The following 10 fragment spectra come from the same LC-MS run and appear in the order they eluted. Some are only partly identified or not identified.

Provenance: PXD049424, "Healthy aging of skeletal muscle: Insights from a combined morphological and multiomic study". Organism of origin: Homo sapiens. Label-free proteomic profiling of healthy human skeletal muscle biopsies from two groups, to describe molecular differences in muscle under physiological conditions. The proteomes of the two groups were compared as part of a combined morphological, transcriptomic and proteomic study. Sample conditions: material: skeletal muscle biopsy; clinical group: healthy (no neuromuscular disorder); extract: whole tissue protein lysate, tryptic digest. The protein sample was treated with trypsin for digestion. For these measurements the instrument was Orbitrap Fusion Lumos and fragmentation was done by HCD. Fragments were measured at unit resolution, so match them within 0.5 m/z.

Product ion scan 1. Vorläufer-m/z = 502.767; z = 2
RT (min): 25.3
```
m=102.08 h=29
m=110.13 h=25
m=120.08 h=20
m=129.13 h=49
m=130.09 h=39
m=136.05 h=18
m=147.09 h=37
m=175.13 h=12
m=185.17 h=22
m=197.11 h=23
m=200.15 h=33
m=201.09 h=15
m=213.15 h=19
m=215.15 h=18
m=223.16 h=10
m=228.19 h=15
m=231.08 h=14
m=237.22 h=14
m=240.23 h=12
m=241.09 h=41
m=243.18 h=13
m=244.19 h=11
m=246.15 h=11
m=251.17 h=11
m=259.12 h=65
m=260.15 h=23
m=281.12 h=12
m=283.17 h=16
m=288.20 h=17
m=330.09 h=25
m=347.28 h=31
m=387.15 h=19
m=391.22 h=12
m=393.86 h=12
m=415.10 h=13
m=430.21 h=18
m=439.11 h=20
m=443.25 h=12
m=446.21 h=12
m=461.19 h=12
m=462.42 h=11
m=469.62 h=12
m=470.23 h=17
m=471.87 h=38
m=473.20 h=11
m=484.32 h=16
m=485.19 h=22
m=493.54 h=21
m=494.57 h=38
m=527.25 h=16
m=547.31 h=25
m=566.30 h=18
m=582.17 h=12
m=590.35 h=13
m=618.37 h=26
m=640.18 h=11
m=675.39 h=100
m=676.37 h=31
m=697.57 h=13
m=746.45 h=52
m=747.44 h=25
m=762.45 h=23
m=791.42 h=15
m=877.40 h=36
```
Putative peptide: [Formyl]-TEAGATVTVK, probability 0.90
Formula: C42H73N11O17; Monoisotopic mass: 1003.5186 Da; Order not shown by the fragments: T1-E2
Identified fragments:
102.08  a1
129.13  y1-H2O
147.09  y1
228.19  y2-H2O
231.08  a2
241.09  b2-H2O
246.15  y2
259.12  b2
330.09  b3
347.28  y3
387.15  b4
446.21  y4
494.57  precursor-NH3^2
547.31  y5
618.37  y6
640.18  b7-H2O
675.39  y7
676.37  y7+i
746.45  y8
747.44  y8+i

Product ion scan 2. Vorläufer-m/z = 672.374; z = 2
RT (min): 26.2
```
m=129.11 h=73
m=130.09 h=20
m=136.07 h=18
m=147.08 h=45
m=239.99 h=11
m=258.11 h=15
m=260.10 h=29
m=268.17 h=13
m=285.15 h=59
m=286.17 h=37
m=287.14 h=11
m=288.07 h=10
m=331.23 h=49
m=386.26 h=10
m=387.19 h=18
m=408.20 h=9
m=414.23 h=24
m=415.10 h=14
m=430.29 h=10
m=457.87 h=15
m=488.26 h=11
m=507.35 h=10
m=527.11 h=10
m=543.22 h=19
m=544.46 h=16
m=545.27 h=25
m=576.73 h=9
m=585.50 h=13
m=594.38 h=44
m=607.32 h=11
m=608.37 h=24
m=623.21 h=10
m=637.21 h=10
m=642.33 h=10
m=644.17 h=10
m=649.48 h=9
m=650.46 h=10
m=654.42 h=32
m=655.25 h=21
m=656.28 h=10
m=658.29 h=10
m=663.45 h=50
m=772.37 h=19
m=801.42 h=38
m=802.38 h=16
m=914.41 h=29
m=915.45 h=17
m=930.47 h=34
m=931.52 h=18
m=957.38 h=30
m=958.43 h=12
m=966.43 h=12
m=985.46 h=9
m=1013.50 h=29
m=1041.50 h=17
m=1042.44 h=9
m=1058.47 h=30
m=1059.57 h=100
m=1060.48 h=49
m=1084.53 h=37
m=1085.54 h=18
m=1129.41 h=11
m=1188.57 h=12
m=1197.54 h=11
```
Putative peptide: K[Formyl]KEEEELVALK, probability 0.65; or KK[Formyl]EEEELVALK, probability 0.20
Identified fragments (top candidate):
129.11  a1
147.08  y1
260.10  y2
268.17  b2-NH3
285.15  b2
331.23  y3
386.26  a3
414.23  b3
430.29  y4
457.87  b7^2
507.35  b8^2
543.22  b4
594.38  y10^2
663.45  precursor-H2O^2
801.42  y7
802.38  y7+i
914.41  b7
915.45  b7+i
930.47  y8
931.52  y8+i
985.46  a8
1013.50  b8
1041.50  y9-H2O
1042.44  y9-H2O+i
1059.57  y9
1060.48  y9+i
1084.53  b9
1085.54  b9+i
1197.54  b10

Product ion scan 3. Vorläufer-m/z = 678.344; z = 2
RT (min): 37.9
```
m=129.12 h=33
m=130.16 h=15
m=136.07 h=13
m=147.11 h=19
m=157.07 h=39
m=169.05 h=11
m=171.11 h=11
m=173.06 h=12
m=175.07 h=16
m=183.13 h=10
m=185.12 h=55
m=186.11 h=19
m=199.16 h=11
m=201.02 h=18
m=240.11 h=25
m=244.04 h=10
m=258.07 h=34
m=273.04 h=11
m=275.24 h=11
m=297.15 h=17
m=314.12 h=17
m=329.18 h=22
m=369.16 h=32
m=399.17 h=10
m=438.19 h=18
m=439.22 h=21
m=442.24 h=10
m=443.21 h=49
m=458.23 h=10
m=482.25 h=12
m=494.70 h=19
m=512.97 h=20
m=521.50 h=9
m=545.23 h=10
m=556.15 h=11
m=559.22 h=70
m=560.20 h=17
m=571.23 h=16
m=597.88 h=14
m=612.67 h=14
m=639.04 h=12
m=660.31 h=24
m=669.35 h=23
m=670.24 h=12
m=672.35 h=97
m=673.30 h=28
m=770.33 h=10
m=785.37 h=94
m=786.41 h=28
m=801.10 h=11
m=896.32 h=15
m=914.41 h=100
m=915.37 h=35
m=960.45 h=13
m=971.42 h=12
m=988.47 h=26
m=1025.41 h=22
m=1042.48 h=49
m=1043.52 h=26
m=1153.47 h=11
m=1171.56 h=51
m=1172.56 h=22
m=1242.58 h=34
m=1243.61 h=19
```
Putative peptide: IAEQELLD[Dehydrated]ASER, probability 0.50; or IAEQELLDASE[Dehydrated]R, probability 0.20; or IAEQELLDAS[Dehydrated]ER, probability 0.20
Identified fragments (top candidate):
157.07  a2
175.07  y1
185.12  b2
314.12  b3
442.24  b4
559.22  y5
560.20  y5+i
571.23  b5
669.35  precursor-H2O^2
672.35  y6
673.30  y6+i
785.37  y7
786.41  y7+i
914.41  y8
915.37  y8+i
1042.48  y9
1043.52  y9+i
1171.56  y10
1172.56  y10+i
1242.58  y11
1243.61  y11+i

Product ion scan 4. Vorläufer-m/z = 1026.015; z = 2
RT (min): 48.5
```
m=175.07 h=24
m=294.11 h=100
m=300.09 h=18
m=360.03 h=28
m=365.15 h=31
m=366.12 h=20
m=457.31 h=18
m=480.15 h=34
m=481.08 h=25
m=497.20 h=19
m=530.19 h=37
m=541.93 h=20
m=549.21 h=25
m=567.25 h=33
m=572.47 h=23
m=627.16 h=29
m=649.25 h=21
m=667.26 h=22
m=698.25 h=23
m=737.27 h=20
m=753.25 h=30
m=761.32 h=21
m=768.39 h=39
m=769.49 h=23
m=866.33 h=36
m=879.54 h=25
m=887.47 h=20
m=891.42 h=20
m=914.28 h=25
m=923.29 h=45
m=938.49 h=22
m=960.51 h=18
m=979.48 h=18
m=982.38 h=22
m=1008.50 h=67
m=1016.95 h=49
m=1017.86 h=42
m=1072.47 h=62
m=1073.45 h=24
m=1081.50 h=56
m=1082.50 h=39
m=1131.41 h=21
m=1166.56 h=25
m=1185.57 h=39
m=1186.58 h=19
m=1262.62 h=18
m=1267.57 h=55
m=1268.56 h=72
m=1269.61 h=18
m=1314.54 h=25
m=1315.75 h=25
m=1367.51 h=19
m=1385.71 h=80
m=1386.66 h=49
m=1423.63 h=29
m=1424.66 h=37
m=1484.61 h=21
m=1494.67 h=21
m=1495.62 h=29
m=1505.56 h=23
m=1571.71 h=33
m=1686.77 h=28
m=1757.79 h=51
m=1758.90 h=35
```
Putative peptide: K[Formyl]HADSVAELGEQIDNLQR, probability 0.45; or [Formyl]-KHADSVAELGEQIDNLQR, probability 0.40
Identified fragments (top candidate):
175.07  y1
294.11  b2
365.15  b3
480.15  b4
530.19  y4
549.21  b5-H2O
567.25  b5
649.25  b6-NH3
737.27  b7
761.32  b14^2
866.33  b8
879.54  y16^2
979.48  b9
1016.95  precursor-H2O^2
1072.47  y9
1073.45  y9+i
1185.57  y10
1186.58  y10+i
1314.54  y11
1385.71  y12
1386.66  y12+i
1484.61  y13
1571.71  y14
1686.77  y15
1757.79  y16
1758.90  y16+i

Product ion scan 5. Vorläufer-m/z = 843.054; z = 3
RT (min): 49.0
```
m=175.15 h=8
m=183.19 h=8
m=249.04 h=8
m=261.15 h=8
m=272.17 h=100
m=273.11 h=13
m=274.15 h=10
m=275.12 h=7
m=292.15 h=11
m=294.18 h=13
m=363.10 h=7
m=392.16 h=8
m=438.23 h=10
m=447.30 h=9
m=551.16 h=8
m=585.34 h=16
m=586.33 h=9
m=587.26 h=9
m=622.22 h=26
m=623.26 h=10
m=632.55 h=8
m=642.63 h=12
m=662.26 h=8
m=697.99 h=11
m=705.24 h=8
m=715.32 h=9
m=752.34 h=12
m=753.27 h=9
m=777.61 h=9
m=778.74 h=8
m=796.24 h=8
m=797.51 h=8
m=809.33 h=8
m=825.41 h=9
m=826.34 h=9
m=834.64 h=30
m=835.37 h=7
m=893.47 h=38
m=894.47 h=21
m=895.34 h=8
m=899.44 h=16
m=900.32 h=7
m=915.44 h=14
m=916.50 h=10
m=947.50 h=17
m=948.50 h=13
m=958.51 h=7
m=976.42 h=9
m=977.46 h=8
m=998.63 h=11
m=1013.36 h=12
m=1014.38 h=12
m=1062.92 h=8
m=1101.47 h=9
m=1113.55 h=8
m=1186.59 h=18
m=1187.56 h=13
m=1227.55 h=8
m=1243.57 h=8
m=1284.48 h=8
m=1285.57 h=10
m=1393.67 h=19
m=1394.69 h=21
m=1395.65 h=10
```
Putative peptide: no reliable match

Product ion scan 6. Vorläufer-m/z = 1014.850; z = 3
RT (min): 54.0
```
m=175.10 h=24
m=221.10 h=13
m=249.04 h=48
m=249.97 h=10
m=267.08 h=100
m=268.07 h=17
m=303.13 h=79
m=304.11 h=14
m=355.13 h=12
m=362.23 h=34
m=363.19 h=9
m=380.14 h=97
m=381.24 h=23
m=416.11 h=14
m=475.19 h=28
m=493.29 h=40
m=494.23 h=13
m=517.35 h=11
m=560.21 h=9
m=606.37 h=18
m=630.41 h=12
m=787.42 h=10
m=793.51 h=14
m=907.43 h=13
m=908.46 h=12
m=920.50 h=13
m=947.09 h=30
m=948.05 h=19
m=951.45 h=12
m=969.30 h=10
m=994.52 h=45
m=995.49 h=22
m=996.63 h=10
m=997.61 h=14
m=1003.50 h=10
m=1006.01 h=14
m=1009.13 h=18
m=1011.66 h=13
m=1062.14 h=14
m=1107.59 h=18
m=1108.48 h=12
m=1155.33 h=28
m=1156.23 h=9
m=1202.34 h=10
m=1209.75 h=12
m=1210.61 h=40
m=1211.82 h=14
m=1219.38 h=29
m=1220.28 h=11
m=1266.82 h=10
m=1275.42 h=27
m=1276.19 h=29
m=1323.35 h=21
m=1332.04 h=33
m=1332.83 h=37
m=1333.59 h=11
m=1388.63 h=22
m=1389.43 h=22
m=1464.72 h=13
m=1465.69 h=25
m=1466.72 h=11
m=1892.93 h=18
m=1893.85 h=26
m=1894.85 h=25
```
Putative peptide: EHIIIQWTKPESDGGN[Deamidated]EISNYLVDKR, probability 0.40; or EHIIIQWTKPESDGGNEISN[Deamidated]YLVDKR, probability 0.20; or EHIIIQWTKPESDGGNEISNYLVDKR via the M+1 peak, probability 0.10
Identified fragments (top candidate):
175.10  y1
249.04  b2-H2O
267.08  b2
303.13  y2
362.23  b3-H2O
363.19  b3-H2O+i
380.14  b3
381.24  b3+i
475.19  b4-H2O
493.29  b4
494.23  b4+i
517.35  y4
606.37  b5
630.41  y5
793.51  y6
907.43  y7
920.50  b7
994.52  y8
995.49  y8+i
1003.50  b8-H2O
1009.13  precursor-H2O^3
1011.66  y18^2
1062.14  y19^2
1107.59  y9
1108.48  y9+i
1155.33  y20^2
1219.38  y21^2
1266.82  y22-H2O^2
1275.42  y22^2
1323.35  y23-H2O^2
1332.04  y23^2
1388.63  y24^2
1465.69  y13
1466.72  y13+i
1893.85  y17
1894.85  y17+i

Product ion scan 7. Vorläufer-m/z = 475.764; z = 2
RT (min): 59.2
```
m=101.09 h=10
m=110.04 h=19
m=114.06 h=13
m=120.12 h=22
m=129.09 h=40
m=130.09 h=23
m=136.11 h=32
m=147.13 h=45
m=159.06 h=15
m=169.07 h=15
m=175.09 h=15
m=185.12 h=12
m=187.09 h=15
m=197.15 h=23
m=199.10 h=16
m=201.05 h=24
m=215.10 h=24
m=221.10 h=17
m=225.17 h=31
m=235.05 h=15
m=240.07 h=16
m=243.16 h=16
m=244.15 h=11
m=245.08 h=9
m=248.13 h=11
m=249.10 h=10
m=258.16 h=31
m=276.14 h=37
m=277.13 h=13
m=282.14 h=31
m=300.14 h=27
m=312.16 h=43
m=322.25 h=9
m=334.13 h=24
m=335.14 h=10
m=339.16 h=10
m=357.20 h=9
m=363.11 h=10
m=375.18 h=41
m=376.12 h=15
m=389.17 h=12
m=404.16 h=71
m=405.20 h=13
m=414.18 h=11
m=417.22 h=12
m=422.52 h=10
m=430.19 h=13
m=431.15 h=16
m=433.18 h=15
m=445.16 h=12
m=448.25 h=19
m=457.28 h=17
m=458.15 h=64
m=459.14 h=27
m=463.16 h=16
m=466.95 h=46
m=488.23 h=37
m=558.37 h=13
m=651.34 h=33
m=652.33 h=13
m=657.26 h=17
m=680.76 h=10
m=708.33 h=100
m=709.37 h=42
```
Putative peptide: [Formyl]-LTGYIVEK, probability 0.85
Formula: C44H71N9O14; Monoisotopic mass: 949.5120 Da; Organism: Homo sapiens; Order not shown by the fragments: L1-T2
Identified fragments:
114.06  a1
129.09  y1-H2O
136.11  imm Y
147.13  y1
215.10  a2
225.17  b2-H2O
243.16  b2
276.14  y2
282.14  b3-H2O
300.14  b3
357.20  y3-H2O
375.18  y3
376.12  y3+i
445.16  b4-H2O
463.16  b4
466.95  precursor-H2O^2
488.23  y4
651.34  y5
652.33  y5+i
708.33  y6
709.37  y6+i

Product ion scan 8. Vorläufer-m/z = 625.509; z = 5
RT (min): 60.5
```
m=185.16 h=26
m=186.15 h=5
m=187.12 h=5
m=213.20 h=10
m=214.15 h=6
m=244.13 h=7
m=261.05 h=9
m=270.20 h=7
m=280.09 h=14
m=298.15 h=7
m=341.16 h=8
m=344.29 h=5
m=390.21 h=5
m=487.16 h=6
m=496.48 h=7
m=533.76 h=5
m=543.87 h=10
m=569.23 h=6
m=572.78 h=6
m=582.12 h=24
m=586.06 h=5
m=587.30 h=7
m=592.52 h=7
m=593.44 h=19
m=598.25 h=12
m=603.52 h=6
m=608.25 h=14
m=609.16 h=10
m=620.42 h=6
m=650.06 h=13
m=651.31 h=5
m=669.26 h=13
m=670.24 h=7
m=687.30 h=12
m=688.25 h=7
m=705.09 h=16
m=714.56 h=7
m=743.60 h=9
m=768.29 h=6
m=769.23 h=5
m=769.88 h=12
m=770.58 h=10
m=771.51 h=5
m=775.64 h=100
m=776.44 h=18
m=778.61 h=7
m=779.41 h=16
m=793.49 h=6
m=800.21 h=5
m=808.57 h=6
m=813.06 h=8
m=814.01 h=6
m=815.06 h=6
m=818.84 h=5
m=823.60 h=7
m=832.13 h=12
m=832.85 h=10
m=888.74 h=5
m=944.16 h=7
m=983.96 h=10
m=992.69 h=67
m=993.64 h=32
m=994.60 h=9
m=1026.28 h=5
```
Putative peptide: MEEPVTIPDKPNSEEEIVNFVEEHRR, probability 0.99
Formula: C134H211N37O47S; Monoisotopic mass: 3122.4979 Da; Organism: Homo sapiens; Order not shown by the fragments: M1-E2, V5-T6, I7-D9, N12-E16, N19-R26
Identified fragments:
261.05  b2
390.21  b3
487.16  b4
543.87  y8^2
593.44  y9^2
650.06  y10^2
669.26  b6-H2O
670.24  b6-H2O+i
687.30  b6
688.25  b6+i
705.09  y17^3
775.64  y19^3 or b14-H2O^2
944.16  y15^2
992.69  y16^2

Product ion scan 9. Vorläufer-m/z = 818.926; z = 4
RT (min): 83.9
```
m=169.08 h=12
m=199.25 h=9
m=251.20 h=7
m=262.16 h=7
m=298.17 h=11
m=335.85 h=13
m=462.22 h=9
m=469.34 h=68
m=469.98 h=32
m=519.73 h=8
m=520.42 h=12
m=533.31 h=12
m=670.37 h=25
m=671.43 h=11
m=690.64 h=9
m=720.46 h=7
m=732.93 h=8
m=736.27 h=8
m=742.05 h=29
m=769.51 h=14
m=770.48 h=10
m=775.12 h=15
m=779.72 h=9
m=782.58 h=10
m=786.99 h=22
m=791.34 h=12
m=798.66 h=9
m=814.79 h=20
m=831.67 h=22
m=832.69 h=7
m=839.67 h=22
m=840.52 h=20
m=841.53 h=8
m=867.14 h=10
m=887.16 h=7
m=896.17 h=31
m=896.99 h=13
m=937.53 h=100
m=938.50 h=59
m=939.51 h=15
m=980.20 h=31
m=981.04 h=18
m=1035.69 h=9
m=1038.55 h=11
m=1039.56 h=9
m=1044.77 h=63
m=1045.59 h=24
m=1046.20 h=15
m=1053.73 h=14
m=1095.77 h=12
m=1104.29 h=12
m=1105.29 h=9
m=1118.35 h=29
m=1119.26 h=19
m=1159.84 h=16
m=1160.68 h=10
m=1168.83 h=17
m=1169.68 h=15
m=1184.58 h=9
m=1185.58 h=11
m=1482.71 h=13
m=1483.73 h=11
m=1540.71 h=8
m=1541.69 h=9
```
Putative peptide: LLSHC[Glutathione]LLVTLAAHLPAEFTPAVHASLDK, probability 0.80
Identified fragments:
199.25  a2
262.16  y2
335.85  y6^2
462.22  y4
469.34  y9^2
519.73  y10^2
533.31  y5
670.37  y6
671.43  y6+i
732.93  y14-H2O^2
742.05  y14^2
769.51  y7
779.72  b19^3
798.66  y15^2
814.79  precursor-H2O^4
839.67  b13^2
867.14  y16^2
887.16  b14-H2O^2
896.17  b14^2
937.53  y9
938.50  y9+i
980.20  b16^2
1035.69  b17-H2O^2
1038.55  y10
1039.56  y10+i
1044.77  b17^2
1118.35  b18^2
1159.84  b19-H2O^2
1168.83  b19^2
1184.58  b8
1185.58  y11
1482.71  y14
1483.73  y14+i
1540.71  b12
1541.69  b12+i

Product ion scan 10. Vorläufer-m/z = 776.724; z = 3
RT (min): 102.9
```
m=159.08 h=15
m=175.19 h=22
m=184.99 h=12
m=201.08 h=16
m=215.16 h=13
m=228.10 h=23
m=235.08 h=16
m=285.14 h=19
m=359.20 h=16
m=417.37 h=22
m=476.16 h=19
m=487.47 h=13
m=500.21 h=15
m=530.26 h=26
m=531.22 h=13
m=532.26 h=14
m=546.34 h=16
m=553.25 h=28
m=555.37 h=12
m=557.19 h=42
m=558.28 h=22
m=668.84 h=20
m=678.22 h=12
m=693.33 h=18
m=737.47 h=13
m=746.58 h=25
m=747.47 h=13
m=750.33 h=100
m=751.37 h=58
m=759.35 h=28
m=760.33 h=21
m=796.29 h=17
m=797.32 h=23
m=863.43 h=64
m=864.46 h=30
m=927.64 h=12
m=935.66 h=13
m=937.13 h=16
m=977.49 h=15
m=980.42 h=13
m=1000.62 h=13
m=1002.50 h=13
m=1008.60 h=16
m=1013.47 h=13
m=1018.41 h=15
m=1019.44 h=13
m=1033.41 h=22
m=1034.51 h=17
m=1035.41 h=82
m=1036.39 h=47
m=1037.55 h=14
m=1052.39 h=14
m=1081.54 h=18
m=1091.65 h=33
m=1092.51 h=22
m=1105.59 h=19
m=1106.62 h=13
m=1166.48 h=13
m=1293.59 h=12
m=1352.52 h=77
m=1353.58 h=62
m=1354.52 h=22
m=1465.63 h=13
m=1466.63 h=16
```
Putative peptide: [Formyl]-VSWRPPADDGGADILGYILER, probability 0.70; or VS[Formyl]WRPPADDGGADILGYILER, probability 0.10
Organism: Homo sapiens
Identified fragments (top candidate):
159.08  imm W
175.19  y1
215.16  b2
530.26  y4
546.34  b10-H2O^2 or y9^2
555.37  b10^2
557.19  b4
693.33  y5
750.33  y6
863.43  y7
864.46  y7+i
1013.47  b19^2
1035.41  b9-NH3
1036.39  b9-NH3+i
1052.39  b9
1091.65  y9
1092.51  y9+i
1166.48  b11
1352.52  b13
1353.58  b13+i
1465.63  b14